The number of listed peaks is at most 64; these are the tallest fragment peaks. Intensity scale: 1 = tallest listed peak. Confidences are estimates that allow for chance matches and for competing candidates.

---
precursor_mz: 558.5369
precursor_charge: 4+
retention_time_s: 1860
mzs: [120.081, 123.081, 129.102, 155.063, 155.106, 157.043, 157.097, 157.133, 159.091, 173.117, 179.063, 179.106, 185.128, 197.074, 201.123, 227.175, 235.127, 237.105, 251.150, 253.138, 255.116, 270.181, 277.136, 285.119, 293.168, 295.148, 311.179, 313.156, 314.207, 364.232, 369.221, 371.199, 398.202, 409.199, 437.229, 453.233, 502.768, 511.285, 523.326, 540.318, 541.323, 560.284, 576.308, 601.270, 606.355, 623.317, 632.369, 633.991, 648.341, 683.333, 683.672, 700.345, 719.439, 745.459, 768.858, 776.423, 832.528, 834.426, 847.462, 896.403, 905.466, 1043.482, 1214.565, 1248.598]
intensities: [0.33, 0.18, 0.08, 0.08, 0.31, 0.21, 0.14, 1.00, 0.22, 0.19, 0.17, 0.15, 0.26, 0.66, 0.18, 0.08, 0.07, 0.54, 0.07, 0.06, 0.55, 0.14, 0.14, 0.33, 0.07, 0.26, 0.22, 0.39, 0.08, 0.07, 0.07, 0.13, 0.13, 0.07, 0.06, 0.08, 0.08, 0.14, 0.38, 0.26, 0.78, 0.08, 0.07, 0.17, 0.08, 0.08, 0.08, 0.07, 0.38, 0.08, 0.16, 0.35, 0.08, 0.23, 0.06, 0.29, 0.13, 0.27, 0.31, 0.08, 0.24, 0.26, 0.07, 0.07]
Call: AIFTGHSAVVEDVAWHLLHE, probability 99%
Elemental formula: C103H151N27O29
Theoretical neutral mass: 2230.1171 Da
Precursor error: +0.6 ppm
Bonds covered: 11 of 19
Protein match: Histone-binding protein RBBP7 (RBBP7, Q16576)
Position in protein: 220-239
Organism: Homo sapiens
Order not shown by the fragments: A1-I2, T4-V10, H19-E20
Fragment ions: 285.119 = y2, 398.202 = y3, 511.285 = y4, 648.341 = y5, 834.426 = y6, 905.466 = y7, 453.233 = y7++, 502.768 = y8++, 560.284 = y9++, 1248.598 = y10, 633.991 = y17+++, 185.128 = b2, 157.133 = a2, 270.181 = internal-AVV, 364.232 = internal-HLL, 437.229 = internal-WHL, 120.081 = Imm-F, 159.091 = Imm-W

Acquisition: The sample under study is from Homo sapiens. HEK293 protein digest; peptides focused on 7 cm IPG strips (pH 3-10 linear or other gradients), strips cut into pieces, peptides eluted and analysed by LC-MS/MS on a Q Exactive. Experimental condition: run type: fraction series; strain: HEK293; material: cells; fraction: 09. Fragmentation = HCD.